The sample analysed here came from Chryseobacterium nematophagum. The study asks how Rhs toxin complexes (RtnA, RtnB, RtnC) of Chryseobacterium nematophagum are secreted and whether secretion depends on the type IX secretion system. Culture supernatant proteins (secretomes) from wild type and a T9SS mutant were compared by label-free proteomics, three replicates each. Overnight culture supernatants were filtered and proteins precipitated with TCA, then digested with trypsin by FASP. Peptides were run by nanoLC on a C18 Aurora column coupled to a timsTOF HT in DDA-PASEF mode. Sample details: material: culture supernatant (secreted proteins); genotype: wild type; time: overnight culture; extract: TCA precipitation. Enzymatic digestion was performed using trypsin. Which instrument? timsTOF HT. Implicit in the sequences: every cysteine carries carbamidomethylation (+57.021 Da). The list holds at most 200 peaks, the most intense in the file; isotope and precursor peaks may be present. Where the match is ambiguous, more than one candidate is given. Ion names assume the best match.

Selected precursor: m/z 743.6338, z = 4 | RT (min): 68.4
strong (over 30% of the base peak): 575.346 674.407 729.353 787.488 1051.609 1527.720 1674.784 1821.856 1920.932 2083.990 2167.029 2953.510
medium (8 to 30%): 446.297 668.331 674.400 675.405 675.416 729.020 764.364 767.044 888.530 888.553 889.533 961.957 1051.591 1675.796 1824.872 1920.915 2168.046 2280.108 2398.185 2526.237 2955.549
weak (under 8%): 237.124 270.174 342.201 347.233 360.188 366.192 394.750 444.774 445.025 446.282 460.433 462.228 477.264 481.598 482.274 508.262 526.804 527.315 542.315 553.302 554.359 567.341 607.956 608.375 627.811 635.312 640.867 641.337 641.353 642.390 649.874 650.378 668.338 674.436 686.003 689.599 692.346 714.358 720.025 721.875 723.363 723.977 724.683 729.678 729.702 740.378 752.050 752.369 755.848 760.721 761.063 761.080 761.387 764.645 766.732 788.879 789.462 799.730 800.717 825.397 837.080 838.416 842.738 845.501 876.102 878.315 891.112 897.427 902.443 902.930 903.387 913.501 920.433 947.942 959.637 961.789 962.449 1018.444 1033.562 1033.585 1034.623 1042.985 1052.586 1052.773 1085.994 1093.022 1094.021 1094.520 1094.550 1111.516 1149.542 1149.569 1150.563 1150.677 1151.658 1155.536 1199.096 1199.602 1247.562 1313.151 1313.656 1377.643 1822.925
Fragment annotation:
mz,ion
342.201,internal-LVE
347.233,y3
444.774,y8++
446.297,y4
482.274,b4
553.302,b5
575.346,y5
607.956,b16+++
640.867,y11-NH3++
668.338,b6
674.407,y6
675.405,y6 13C
675.416,y6 13C
692.346,b12++
729.020,b19+++
729.353,b19+++ 13C
755.848,b14-NH3++
764.364,b14++
787.488,y7
799.730,b21+++
842.738,b22+++
888.530,y8
889.533,y8 13C
902.443,b16-H2O++
902.930,b16-NH3++
1033.585,y9-H2O
1051.609,y9
1093.022,b19++
1149.569,b20++
1150.677,y10
1199.096,b21++
1199.602,b21++ 13C
1313.151,b23++
1313.656,b23++ 13C
1527.720,b14
1674.784,b15
1675.796,b15 13C
1821.856,b16
1920.932,b17
2083.990,b18
2167.029,b19-H2O
2168.046,b19-H2O 13C
2280.108,b20-H2O
2526.237,b22
Proposed sequence: VRPEADPYRPSDSGFFVYTLVEVISK
Est. probability: 99%
Alternative assignments: none found
Monoisotopic mass: 2970.5127 Da | Mass error: -2.2 ppm | Intensity explained: 64% | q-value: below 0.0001